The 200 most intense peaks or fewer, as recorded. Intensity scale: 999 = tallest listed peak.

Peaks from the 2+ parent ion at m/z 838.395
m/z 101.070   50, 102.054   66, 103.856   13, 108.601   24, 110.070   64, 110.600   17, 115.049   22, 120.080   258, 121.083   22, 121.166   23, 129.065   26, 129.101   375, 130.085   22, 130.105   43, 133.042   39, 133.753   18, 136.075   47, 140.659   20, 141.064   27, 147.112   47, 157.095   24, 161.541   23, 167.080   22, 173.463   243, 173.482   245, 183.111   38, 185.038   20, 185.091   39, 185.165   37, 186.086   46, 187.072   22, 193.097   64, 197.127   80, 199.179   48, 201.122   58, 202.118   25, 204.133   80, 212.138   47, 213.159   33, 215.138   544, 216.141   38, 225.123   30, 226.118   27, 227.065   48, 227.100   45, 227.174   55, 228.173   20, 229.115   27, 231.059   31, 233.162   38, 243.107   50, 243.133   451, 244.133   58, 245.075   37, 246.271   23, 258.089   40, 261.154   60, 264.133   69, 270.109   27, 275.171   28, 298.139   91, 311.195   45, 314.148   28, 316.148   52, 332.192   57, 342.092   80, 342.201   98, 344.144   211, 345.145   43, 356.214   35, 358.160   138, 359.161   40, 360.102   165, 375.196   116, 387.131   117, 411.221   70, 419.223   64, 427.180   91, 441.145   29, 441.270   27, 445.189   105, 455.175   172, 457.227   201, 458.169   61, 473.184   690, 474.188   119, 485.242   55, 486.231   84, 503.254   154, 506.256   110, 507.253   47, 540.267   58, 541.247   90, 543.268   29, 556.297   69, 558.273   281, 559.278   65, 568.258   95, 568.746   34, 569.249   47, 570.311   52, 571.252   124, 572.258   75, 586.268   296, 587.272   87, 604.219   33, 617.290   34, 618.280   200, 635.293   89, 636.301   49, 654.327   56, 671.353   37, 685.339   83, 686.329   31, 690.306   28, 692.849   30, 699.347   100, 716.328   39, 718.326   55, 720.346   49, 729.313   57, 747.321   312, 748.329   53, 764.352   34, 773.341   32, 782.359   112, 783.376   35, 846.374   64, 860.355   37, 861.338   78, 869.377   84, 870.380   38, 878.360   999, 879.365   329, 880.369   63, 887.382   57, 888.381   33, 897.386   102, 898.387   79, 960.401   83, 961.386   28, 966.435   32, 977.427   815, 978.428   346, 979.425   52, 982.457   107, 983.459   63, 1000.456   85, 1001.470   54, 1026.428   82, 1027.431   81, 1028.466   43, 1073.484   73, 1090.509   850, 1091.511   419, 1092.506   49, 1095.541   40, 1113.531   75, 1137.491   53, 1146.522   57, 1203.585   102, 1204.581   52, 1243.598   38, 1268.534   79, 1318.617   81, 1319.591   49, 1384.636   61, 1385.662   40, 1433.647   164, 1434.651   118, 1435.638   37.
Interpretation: LEDDILVMEDQNNK
How sure: 99%
Could also be: none
Modifications: none; Molecular formula: C69H114N18O28S; Monoisotopic mass: 1674.7771 Da; Bonds covered: 12 of 13; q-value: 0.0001; Source protein: Myosin-11-like isoform X1 (ROHU_015601, A0A498NNZ3); Protein positions: 859-872; Taxon: Labeo rohita; Observed mass: 1674.775 Da; Order not shown by the fragments: L1-E2
Fragment assignments: 147.112 is y1, 261.154 is y2, 375.196 is y3, 503.254 is y4, 618.280 is y5, 747.321 is y6, 878.360 is y7, 977.427 is y8, 1090.509 is y9, 1203.585 is y10, 1318.617 is y11, 1433.647 is y12, 243.133 is b2, 358.160 is b3, 473.184 is b4, 586.268 is b5, 699.347 is b6, 129.101 is y1-H2O, 130.085 is y1-NH3, 485.242 is y4-H2O, 486.231 is y4-NH3, 729.313 is y6-H2O, 860.355 is y7-H2O, 861.338 is y7-NH3, 960.401 is y8-NH3, 1073.484 is y9-NH3, 773.341 is y13-NH3²⁺, 225.123 is b2-H2O, 455.175 is b4-H2O, 568.258 is b5-H2O, 215.138 is a2, 445.189 is a4, 558.273 is a5, 671.353 is a6, 185.165 is internal LV-CO, 199.179 is internal IL-CO, 201.122 is internal DI-CO, 213.159 is internal LV, 227.065 is internal ED-H2O, 227.174 is internal IL, 229.115 is internal DI, 231.059 is internal DD, 243.107 is internal QN, 245.075 is internal ED, 342.092 is internal EDD-H2O, 342.201 is internal DIL, 344.144 is internal DDI, 360.102 is internal EDD, 441.270 is internal DILV, 457.227 is internal DDIL, 101.070 is imm(Q), 102.054 is imm(E), 130.105 is y1-H2O iso1, 216.141 is a2 iso1, 244.133 is b2 iso1, 345.145 is internal DDI iso1, 359.161 is b3 iso1, 474.188 is b4 iso1, 559.278 is a5 iso1, 587.272 is b5 iso1, 748.329 is y6 iso1, 879.365 is y7 iso1, 880.369 is y7 iso2, 978.428 is y8 iso1, 979.425 is y8 iso2, 1091.511 is y9 iso1, 1092.506 is y9 iso2, 1204.581 is y10 iso1, 1434.651 is y12 iso1
Likely also present: EIETYHNLLEGGQEDFESSGAGK [z=3] - 204.133 is y2, 275.171 is y3, 332.192 is y4, 419.223 is y5, 506.256 is y6, 635.293 is y7, 782.359 is y8, 887.382 is b7, 897.386 is y9, 1026.428 is y10, 1268.534 is y13

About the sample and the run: Taxon: Labeo rohita. Recorded for this sample: material: intestine tissue; treatment: vehicle (PBS injection); time: 48 hours post infection. Peptides were produced with trypsin as the protease. Acquisition: HCD on Orbitrap Fusion.